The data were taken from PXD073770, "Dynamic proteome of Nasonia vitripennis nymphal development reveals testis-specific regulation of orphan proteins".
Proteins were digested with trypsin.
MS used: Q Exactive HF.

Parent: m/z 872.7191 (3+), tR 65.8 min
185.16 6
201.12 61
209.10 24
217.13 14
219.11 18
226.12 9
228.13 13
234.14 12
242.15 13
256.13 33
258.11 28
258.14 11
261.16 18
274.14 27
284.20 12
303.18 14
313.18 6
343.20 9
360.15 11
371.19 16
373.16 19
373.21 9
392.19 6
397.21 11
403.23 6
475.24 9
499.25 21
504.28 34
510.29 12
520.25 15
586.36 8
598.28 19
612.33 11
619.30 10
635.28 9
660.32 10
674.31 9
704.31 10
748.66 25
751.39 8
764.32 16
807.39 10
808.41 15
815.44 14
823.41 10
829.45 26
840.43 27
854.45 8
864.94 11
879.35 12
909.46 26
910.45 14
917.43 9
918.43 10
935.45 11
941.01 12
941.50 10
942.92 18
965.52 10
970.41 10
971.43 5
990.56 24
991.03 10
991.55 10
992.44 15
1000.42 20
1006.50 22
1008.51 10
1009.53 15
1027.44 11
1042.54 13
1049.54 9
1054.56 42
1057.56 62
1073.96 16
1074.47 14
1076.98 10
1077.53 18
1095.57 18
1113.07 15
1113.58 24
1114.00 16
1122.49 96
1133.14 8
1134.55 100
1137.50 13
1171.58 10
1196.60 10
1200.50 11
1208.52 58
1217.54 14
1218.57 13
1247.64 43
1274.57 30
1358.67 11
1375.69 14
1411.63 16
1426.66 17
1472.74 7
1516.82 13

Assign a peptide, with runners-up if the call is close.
{"TVGDPFDMNVEHGPQIDEDQMNK": "99%"}

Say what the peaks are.
201.12 is b2; 258.14 is b3; 261.16 is y2; 360.15 is int. DPF; 392.19 is y3; 520.25 is y4; 635.28 is y5; 704.31 is int. PFDMNV; 764.32 is y6; 879.35 is y7; 942.92 is y16²⁺; 992.44 is y8; 1000.42 is y17²⁺; 1073.96 is y18²⁺; 1122.49 is y19²⁺; 1208.52 is y21²⁺; 1217.54 is y10; 1274.57 is y11; 1411.63 is y12
Likely interfering peptide: FTISDQPQPIDPM(ox)LK (2+), giving 504.28 is y4; 829.45 is y7; 917.43 is b8; 1054.56 is y9